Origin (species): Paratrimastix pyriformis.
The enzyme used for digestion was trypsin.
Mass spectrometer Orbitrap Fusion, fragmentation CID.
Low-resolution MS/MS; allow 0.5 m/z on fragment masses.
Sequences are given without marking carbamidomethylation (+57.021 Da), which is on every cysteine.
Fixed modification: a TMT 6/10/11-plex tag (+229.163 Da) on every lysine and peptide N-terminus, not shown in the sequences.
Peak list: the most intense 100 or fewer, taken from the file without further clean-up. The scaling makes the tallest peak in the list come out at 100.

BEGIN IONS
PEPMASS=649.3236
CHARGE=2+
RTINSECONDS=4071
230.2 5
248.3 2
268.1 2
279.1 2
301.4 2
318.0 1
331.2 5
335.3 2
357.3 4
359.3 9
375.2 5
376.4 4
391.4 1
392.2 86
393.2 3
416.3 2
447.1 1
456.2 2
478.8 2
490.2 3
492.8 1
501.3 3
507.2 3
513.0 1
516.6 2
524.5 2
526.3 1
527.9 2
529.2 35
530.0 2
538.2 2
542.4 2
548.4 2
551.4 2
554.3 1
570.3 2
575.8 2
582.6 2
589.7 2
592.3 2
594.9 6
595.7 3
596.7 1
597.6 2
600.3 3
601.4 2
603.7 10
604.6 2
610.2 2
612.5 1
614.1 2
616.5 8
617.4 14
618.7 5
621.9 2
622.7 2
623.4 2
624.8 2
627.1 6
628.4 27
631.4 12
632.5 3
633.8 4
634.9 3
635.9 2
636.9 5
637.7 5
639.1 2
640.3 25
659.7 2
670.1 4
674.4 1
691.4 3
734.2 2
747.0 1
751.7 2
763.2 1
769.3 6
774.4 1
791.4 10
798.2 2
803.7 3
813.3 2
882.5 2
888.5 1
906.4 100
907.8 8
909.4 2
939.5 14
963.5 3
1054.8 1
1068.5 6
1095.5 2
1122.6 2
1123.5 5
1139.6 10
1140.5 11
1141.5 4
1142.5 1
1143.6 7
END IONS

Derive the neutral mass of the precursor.
1296.633 Da. Working: subtract the proton mass 1.00728 from the m/z, then multiply by 2.

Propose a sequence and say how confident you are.
EGLVYDGCR (prob. 0.99)

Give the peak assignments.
[(392.2, "y3"), (507.2, "y4"), (670.1, "y5"), (769.3, "y6"), (882.5, "y7"), (939.5, "y8"), (359.3, "b1"), (416.3, "b2"), (529.2, "b3"), (628.4, "b4"), (791.4, "b5"), (906.4, "b6"), (963.5, "b7"), (1123.5, "b8"), (375.2, "y3-NH3"), (490.2, "y4-NH3"), (331.2, "a1"), (501.3, "a3"), (600.3, "a4"), (640.3, "prec-H2O²⁺"), (393.2, "y3+i"), (530.0, "b3+i")]

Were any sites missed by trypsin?
There are none.